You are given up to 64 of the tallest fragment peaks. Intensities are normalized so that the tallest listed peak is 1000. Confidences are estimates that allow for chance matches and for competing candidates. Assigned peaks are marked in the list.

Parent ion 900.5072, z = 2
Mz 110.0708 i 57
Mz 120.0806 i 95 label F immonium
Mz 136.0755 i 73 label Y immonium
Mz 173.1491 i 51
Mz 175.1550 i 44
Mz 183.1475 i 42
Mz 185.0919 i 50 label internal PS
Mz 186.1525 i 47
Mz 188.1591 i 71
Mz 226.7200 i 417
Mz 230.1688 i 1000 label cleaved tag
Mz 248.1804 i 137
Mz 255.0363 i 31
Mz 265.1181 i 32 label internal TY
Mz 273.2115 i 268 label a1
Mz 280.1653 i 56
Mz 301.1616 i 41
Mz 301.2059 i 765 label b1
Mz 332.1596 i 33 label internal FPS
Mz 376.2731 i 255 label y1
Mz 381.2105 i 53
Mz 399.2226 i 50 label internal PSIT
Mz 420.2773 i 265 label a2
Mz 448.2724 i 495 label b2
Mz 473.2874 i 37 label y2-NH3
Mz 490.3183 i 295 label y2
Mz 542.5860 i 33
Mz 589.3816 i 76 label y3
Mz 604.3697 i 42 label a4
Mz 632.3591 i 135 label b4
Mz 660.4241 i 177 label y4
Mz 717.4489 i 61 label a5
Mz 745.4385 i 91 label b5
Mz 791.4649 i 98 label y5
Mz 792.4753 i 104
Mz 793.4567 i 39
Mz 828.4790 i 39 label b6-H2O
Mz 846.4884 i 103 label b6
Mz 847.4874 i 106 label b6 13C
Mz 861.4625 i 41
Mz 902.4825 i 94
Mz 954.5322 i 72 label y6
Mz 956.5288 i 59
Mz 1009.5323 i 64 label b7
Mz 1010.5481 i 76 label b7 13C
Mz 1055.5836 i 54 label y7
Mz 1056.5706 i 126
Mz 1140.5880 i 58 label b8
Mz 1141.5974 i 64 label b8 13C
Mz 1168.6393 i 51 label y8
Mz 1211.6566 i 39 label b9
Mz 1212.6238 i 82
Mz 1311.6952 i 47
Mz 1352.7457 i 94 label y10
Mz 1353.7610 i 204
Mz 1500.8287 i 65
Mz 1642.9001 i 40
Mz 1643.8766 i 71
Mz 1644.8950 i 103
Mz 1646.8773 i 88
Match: [TMT6plex]-AFPSITYMAVNK[TMT6plex] 0.99
Formula: C78[13C]8H136N16[15N]2O21S | Calculated monoisotopic mass: 1799.0057 Da | Precursor error: -3.3 ppm | Bond coverage: 10 of 11 | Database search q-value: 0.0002 | Measured neutral mass: 1799.000 Da

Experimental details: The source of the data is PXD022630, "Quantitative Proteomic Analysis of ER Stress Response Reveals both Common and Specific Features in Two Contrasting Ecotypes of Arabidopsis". Material from Arabidopsis thaliana was analysed. The sample: material: whole seedlings. For digestion, trypsin was used. The instrument in this experiment was Q Exactive; ions were fragmented by HCD.